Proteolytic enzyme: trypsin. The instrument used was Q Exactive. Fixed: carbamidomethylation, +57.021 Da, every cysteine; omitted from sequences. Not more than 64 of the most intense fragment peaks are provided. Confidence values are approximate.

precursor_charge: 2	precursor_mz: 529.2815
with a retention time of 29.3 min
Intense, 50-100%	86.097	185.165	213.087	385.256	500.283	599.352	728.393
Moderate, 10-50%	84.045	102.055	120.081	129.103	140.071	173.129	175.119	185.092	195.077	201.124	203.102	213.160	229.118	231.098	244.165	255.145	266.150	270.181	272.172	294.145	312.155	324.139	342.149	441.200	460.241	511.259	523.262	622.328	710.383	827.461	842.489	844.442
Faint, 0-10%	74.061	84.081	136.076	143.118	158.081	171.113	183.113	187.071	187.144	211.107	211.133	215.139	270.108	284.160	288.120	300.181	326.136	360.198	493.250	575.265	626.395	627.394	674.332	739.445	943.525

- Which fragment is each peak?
  74.061 (T immonium), 84.045 (E-H2O immonium), 86.097 (L/I immonium), 102.055 (a1), 173.129 (int. TV-CO), 175.119 (y1), 183.113 (int. TV-H2O), 201.124 (int. TV), 203.102 (a2), 211.107 (int. VE-H2O), 213.087 (b2-H2O), 229.118 (int. VE), 231.098 (b2), 255.145 (y2-NH3), 272.172 (y2), 300.181 (y5(2+)), 312.155 (b3-H2O), 385.256 (y3), 441.200 (b4-H2O), 500.283 (y4), 599.352 (y5), 710.383 (y6-H2O), 728.393 (y6), 827.461 (y7)

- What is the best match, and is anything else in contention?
    ETVEVDLPR, probability 99%